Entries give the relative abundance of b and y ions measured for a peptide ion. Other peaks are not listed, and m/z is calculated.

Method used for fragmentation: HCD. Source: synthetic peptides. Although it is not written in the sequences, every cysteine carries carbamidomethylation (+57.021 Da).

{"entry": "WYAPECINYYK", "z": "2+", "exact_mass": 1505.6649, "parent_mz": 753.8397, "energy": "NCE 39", "mz": [147.113, 310.176, 350.150, 421.187, 473.239, 543.750, 587.282, 700.366, 860.397, 989.440, 1086.492, 1157.530], "rel_int": [0.58, 1.00, 0.87, 0.34, 0.58, 0.16, 0.86, 0.33, 0.43, 0.35, 0.43, 0.21], "ann": ["y1", "y2", "b2", "b3", "y3", "y8^2", "y4", "y5", "y6", "y7", "y8", "y9"]}

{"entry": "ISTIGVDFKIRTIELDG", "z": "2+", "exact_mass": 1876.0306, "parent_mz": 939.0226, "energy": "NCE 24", "mz": [686.372, 722.930, 731.899, 787.451, 788.441, 803.426, 838.965, 843.993, 882.481, 901.507, 916.510, 1191.673, 1306.700, 1462.790], "rel_int": [0.11, 0.11, 0.11, 0.44, 0.22, 0.22, 0.33, 0.44, 0.22, 1.00, 0.22, 0.22, 0.33, 0.33], "ann": ["b7", "b13^2", "y13^2", "b14^2", "y14^2", "y7", "y15^2", "b15^2", "y16^2", "b16^2", "y8", "y10", "y11", "y13"]}

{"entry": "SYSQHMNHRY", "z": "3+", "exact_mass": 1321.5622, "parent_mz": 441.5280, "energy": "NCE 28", "mz": [182.081, 251.103, 338.182, 360.666, 429.195, 475.241, 493.225, 536.741, 589.284, 618.272, 720.325, 857.384], "rel_int": [0.03, 0.07, 0.02, 0.02, 0.25, 0.04, 0.03, 1.00, 0.11, 0.20, 0.14, 0.12], "ann": ["y1", "b2", "y2", "y5^2", "y6^2", "y3", "y7^2", "y8^2", "y4", "y9^2", "y5", "y6"]}

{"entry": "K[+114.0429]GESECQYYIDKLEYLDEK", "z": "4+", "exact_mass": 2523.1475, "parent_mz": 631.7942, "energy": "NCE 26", "mz": [147.113, 258.624, 276.155, 323.146, 334.169, 391.182, 403.161, 429.209, 467.190, 476.913, 504.266, 516.241, 519.279, 531.268, 548.722, 576.793, 633.335, 645.284, 667.330, 714.866, 761.344, 796.398, 805.315, 860.427, 909.456, 929.420, 933.373, 940.443, 1037.551, 1096.436, 1152.578, 1265.662], "rel_int": [0.05, 0.01, 0.14, 0.06, 0.01, 0.05, 0.09, 0.09, 0.09, 0.04, 0.04, 0.07, 0.04, 0.03, 0.07, 0.14, 0.42, 0.36, 0.12, 1.00, 0.06, 0.81, 0.13, 0.19, 0.08, 0.04, 0.19, 0.05, 0.04, 0.05, 0.05, 0.03], "ann": ["y1", "b4^2", "y2", "b5^2", "y5^2", "y3", "b6^2", "b3", "b7^2", "y11^3", "y4", "b4", "y8^2", "y12^3", "b8^2", "y9^2", "y10^2", "b5", "y5", "y11^2", "y18^3", "y12^2", "b6", "y13^2", "y7", "b14^2", "b7", "y14^2", "y8", "b8", "y9", "y10"]}

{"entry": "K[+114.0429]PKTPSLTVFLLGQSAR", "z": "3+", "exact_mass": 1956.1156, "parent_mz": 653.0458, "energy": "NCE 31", "mz": [175.119, 246.156, 316.180, 333.188, 340.198, 372.722, 433.758, 461.247, 468.293, 484.282, 518.268, 533.816, 569.341, 607.351, 631.352, 663.893, 720.435, 744.436, 753.425, 866.509, 891.505, 967.557, 990.573, 1066.625, 1091.621, 1213.694], "rel_int": [0.06, 0.03, 0.02, 0.07, 0.02, 0.01, 0.05, 0.09, 0.02, 0.22, 1.00, 0.33, 0.05, 0.29, 0.77, 0.15, 0.03, 0.40, 0.04, 0.09, 0.51, 0.13, 0.09, 0.14, 0.05, 0.06], "ann": ["y1", "y2", "y6^2", "y3", "b2", "y7^2", "b7^2", "y4", "b3", "b8^2", "y5", "b9^2", "b4", "b10^2", "y6", "b11^2", "b12^2", "y7", "b6", "b7", "y8", "b8", "y9", "b9", "y10", "b10"]}

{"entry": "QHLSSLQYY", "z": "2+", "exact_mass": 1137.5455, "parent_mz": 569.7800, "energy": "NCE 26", "mz": [182.081, 266.125, 333.682, 345.145, 379.209, 397.711, 466.241, 473.203, 479.243, 553.273, 666.357, 794.416, 957.479], "rel_int": [0.56, 0.05, 0.06, 0.96, 0.06, 0.24, 0.04, 0.04, 0.10, 0.08, 0.27, 1.00, 0.26], "ann": ["y1", "b2", "b6^2", "y2", "b3", "b7^2", "b4", "y3", "b8^2", "b5", "b6", "b7", "b8"]}

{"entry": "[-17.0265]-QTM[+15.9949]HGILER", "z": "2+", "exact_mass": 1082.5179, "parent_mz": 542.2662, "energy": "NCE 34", "mz": [175.119, 304.162, 360.122, 362.709, 417.246, 436.226, 497.181, 530.330, 554.203, 587.351, 667.287, 724.410, 780.371, 909.413], "rel_int": [0.31, 0.11, 0.02, 0.47, 0.33, 0.05, 0.09, 0.16, 0.12, 1.00, 0.09, 0.24, 0.03, 0.03], "ann": ["y1", "y2", "b3", "y6^2", "y3", "y7^2", "b4", "y4", "b5", "y5", "b6", "y6", "b7", "b8"]}

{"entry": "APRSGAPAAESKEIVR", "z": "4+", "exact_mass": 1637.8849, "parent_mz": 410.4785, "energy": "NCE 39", "mz": [169.097, 175.119, 235.130, 270.648, 274.187, 319.174, 322.708, 325.198, 354.693, 366.224, 367.208, 387.271, 412.230, 430.745, 466.264, 469.252, 501.783, 516.314, 523.290, 540.289, 550.309, 637.342, 644.409, 708.379, 731.441, 860.484, 931.521, 1002.558], "rel_int": [0.41, 0.60, 0.07, 0.01, 0.24, 0.09, 0.07, 0.09, 0.03, 0.18, 0.04, 0.53, 0.04, 0.05, 0.20, 1.00, 0.18, 0.90, 0.02, 0.72, 0.05, 0.11, 0.20, 0.07, 0.46, 0.21, 0.19, 0.13], "ann": ["b2", "y1", "b5^2", "b6^2", "y2", "b7^2", "y5^2", "b3", "b8^2", "y6^2", "y10^3", "y3", "b4", "y7^2", "y8^2", "b5", "y9^2", "y4", "y15^3", "b6", "y10^2", "b7", "y5", "b8", "y6", "y7", "y8", "y9"]}

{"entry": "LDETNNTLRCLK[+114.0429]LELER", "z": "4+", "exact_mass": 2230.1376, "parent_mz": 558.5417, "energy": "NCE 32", "mz": [175.119, 229.118, 304.162, 358.161, 417.246, 451.259, 546.288, 553.638, 609.283, 625.335, 643.335, 659.372, 665.867, 722.409, 772.932, 829.954, 886.975, 901.510, 937.499, 1174.625, 1217.558], "rel_int": [0.21, 0.60, 0.09, 0.09, 0.40, 0.10, 0.78, 0.04, 0.07, 0.09, 0.07, 1.00, 0.43, 0.66, 0.52, 0.60, 0.61, 0.28, 0.68, 0.04, 0.10], "ann": ["y1", "b2", "y2", "b3", "y3", "y6^2", "y4", "y12^3", "b10^2", "y14^3", "b15^3", "y5", "y9^2", "y10^2", "y11^2", "y12^2", "y13^2", "y6", "y14^2", "y8", "b10"]}